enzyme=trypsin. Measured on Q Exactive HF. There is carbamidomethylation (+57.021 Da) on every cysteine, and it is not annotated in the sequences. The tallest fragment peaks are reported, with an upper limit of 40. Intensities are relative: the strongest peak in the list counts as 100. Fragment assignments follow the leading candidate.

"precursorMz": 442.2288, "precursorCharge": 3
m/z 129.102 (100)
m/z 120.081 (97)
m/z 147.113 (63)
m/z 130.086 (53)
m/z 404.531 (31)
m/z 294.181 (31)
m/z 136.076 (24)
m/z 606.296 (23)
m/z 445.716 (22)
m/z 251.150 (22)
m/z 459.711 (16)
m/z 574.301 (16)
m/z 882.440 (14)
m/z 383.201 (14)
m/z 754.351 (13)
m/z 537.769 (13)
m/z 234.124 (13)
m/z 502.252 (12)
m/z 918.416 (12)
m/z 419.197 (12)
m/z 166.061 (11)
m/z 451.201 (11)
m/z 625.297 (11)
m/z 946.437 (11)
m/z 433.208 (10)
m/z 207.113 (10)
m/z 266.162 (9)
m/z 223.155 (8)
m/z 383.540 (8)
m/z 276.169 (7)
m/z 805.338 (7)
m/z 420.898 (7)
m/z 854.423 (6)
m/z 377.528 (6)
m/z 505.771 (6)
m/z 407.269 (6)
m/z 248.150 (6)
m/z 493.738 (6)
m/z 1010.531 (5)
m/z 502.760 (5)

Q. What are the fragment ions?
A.
mz,ion
120.081,Imm-F
129.102,y1-H2O
130.086,y1-NH3
136.076,Imm-Y
147.113,y1
223.155,a2
251.150,b2
266.162,int. HK
276.169,y2-H2O
294.181,y2
404.531,y9+++
407.269,y3
420.898,p-CH4SO+++
451.201,b7-NH3++
459.711,b7++
505.771,y8-CH4SO++
537.769,y8++
574.301,y9-CH4SO++
606.296,y9++
854.423,b7-CH4SO
882.440,y7-CH4SO
918.416,b7
946.437,y7
1010.531,y8-CH4SO

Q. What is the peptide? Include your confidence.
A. LHKYM[Oxidation]DNIFK (99%)